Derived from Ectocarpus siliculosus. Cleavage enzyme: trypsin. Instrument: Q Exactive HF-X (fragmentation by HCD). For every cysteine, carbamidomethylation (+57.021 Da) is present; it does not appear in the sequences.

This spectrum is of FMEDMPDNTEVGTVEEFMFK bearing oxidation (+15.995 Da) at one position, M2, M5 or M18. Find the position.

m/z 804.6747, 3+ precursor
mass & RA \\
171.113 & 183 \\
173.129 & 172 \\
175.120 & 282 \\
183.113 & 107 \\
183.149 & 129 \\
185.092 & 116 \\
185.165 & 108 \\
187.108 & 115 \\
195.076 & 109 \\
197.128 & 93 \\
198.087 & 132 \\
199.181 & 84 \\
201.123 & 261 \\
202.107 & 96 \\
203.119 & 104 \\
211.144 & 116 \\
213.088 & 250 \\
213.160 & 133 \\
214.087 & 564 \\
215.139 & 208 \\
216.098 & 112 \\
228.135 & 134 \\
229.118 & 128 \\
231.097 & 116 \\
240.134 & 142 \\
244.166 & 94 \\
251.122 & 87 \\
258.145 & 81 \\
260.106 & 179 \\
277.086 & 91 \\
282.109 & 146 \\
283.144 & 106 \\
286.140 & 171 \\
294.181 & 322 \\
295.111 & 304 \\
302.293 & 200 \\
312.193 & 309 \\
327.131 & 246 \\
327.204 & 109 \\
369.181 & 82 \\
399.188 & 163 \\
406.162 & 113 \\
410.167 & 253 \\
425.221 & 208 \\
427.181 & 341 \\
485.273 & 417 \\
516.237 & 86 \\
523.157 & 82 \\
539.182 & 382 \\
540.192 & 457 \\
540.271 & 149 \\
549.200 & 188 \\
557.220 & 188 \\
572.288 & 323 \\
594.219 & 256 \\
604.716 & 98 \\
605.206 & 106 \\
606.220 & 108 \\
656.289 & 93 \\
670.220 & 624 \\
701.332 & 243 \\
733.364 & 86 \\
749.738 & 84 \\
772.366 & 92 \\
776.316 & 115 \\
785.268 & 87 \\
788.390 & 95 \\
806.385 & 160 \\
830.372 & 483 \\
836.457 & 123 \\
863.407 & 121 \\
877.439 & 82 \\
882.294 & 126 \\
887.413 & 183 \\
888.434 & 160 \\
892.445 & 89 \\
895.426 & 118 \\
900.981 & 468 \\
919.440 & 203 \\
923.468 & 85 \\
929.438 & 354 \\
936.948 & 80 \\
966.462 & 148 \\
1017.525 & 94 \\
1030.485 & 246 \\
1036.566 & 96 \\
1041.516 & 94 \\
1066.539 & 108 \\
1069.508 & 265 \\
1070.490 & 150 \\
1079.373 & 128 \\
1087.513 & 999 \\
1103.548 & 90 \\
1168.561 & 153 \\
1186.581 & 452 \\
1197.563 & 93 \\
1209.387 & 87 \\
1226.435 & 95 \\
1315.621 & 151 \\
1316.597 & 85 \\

FM[Oxidation]EDMPDNTEVGTVEEFMFK, with M2 as the site. Supporting ion data: b2 at 295.111 and b4 at 539.182. Fit: M2, not M5. The fragment evidence, b5 at 670.220, y6 at 830.372 and y9 at 1087.513, agrees with M2 but not with M18.

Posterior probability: 99%
Annotated peaks: 240.134 VGT-H2O internal | 258.145 VGT internal | 286.140 EVG internal | 294.181 y2 | 295.111 b2 | 327.131 PDN internal | 406.162 EEF internal | 425.221 y3 | 539.182 b4 | 557.220 PDNTE internal | 572.288 y4 | 606.220 b5-CH4SO | 656.289 PDNTEV internal | 670.220 b5 | 701.332 y5 | 830.372 y6 | 882.294 b7 | 929.438 y7 | 1030.485 y8 | 1069.508 y9-H2O | 1070.490 y9-NH3 | 1079.373 b9-H2O | 1087.513 y9 | 1168.561 y10-H2O | 1186.581 y10 | 1226.435 b10 | 1315.621 y11